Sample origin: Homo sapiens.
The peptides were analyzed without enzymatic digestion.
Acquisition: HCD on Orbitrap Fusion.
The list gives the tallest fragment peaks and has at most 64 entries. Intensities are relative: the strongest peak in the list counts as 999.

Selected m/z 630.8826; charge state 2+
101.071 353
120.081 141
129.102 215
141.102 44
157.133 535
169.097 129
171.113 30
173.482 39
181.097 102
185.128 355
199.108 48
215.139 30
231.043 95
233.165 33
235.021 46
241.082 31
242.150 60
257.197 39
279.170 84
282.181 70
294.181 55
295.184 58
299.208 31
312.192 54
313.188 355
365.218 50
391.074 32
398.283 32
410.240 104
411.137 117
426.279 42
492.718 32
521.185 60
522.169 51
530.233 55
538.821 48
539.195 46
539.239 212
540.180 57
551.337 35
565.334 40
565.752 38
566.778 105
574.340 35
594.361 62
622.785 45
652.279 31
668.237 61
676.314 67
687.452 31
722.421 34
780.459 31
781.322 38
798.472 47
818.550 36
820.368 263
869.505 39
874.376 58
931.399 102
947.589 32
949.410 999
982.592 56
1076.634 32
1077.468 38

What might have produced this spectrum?
ALEEGLKKIFL
Confidence: 98%

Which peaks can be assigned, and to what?
120.081 (immonium F) | 157.133 (a2) | 185.128 (b2) | 279.170 (y2) | 299.208 (internal GLK) | 538.821 (y9++) | 565.334 (b10++) | 818.550 (y7) | 869.505 (b8) | 947.589 (y8) | 982.592 (b9) | 1076.634 (y9)

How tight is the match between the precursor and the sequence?
Calculated m/z: 630.8817; error: +1.4 ppm.